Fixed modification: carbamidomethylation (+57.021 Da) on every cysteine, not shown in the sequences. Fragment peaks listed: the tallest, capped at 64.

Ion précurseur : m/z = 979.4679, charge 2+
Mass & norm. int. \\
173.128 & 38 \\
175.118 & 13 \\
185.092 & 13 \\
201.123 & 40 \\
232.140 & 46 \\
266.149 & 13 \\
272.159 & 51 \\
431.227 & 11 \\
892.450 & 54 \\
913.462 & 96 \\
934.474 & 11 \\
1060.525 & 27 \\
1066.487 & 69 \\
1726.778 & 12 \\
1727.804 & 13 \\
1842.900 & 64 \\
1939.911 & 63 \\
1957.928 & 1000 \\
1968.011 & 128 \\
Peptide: DVVQITCLDGFEVVEGR with a sodium ion in place of a proton (+21.982 Da); the site is not settled
Certainty: about even, 40%
Close rivals: none
Precursor neutral mass: 1956.921 Da
Assigned peaks: 1957.93 = precursor, 1066.49 = b9, 1842.90 = y16, 892.45 = y8, 232.14 = y2, 175.12 = y1, 1726.78 = b15

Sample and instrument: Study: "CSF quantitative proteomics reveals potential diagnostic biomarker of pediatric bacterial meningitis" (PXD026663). Derived from Homo sapiens. Label-free proteomics of cerebrospinal fluid from children with bacterial meningitis, viral meningitis and non-infected hospital controls. The aim is to find proteins that distinguish bacterial meningitis from the other groups as diagnostic biomarkers. Experimental condition: material: cerebrospinal fluid. The proteins were cleaved with trypsin. Data acquired on Q Exactive. Where isotope peaks gave a fragment's charge, it was converted to its singly charged m/z.